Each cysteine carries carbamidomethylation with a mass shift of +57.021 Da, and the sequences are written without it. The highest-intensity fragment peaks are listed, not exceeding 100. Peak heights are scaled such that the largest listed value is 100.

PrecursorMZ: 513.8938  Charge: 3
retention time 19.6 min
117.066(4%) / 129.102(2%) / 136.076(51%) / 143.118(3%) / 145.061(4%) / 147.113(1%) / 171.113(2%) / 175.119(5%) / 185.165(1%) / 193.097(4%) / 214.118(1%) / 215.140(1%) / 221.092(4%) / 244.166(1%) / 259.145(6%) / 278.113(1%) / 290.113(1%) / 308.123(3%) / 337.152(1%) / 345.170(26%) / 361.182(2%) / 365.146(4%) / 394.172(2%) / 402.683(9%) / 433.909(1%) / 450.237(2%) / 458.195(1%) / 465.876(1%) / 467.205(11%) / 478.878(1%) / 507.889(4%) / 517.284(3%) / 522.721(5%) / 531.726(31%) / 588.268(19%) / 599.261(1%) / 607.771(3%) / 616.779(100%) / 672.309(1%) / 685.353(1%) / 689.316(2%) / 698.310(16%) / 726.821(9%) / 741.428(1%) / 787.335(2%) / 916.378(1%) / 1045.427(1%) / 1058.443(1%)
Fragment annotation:
| m/z | ion |
|---|---|
| 175.119 | y1 |
| 361.182 | y3 |
| 517.284 | y4 |
| 259.145 | y4 2+ |
| 345.170 | y6 2+ |
| 402.683 | y7 2+ |
| 467.205 | y8 2+ |
| 531.726 | y9 2+ |
| 588.268 | y10 2+ |
| 616.779 | y11 2+ |
| 698.310 | y12 2+ |
| 465.876 | y12 3+ |
| 726.821 | y13 2+ |
| 145.061 | b2 |
| 308.123 | b3 |
| 365.146 | b4 |
| 672.309 | y6-NH3 |
| 787.335 | y7-NH3 |
| 394.172 | y7-NH3 2+ |
| 916.378 | y8-NH3 |
| 458.195 | y8-H2O 2+ |
| 1045.427 | y9-NH3 |
| 522.721 | y9-H2O 2+ |
| 607.771 | y11-H2O 2+ |
| 290.113 | b3-H2O |
| 117.066 | a2 |
| 337.152 | a4 |
| 507.889 | precursor-H2O 3+ |
| 143.118 | internal GI-CO |
| 171.113 | internal GI |
| 193.097 | internal GY-CO |
| 221.092 | internal GY |
| 278.113 | internal GYG |
| 136.076 | imm. Y |
Peptide: SGYGIEEDGDRGER (confidence 99%)
Cleavages seen: 11 of 13
Observed mass: 1538.660 Da

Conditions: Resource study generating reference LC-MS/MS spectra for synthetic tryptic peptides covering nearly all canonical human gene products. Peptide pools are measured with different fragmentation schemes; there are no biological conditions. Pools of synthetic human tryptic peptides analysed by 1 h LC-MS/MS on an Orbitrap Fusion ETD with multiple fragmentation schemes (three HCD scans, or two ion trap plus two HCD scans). Sample conditions: run type: standard. Note that fragmentation was by HCD. Material: synthetic peptides.